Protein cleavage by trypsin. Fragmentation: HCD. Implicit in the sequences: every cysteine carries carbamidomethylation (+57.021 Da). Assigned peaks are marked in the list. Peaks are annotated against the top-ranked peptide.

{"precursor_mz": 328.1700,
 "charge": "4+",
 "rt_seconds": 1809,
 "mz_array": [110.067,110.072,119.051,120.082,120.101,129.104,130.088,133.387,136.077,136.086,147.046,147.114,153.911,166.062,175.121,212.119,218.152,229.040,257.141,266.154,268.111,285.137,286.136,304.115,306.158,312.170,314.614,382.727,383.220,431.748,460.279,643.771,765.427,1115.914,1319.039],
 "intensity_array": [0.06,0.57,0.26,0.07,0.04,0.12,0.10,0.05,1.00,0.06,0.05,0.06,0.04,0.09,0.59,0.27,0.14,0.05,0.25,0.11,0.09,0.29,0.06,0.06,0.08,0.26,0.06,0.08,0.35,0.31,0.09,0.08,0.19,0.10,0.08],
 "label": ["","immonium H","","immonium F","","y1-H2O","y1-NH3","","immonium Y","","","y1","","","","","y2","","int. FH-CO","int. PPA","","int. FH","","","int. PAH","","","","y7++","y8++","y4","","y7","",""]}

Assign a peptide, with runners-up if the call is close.
YFHPPAHLQ(+0.98)AK - highly likely, 90%